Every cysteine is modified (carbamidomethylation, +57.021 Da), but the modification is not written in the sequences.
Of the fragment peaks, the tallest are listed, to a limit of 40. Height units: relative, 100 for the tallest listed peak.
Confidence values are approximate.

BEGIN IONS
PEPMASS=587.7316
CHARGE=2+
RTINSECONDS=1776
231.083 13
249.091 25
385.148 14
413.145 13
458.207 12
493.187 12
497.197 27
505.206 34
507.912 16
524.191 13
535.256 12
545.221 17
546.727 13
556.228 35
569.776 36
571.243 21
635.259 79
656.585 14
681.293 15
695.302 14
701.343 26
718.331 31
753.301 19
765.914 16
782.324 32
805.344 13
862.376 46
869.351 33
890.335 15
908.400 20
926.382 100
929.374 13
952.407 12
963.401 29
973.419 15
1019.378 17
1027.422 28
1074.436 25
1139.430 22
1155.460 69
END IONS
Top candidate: M(+15.99)TGSFGFM(+15.99)QH (confidence 0.99)
PTMs: oxidation on M1 and oxidation on M8
Precursor mass error: -8.2 ppm
Precursor neutral mass: 1173.449 Da
Assigned peaks: y5 at 635.259, y6 at 782.324, y7 at 869.351, y8 at 926.382, y9 at 1027.422, b2 at 249.091, b9 at 1019.378, y6-CH4SO at 718.331, y8-CH4SO at 862.376, y9-H2O(2+) at 505.206, b2-H2O at 231.083

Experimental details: The proteins had been digested by trypsin. MS instrument: timsTOF Pro.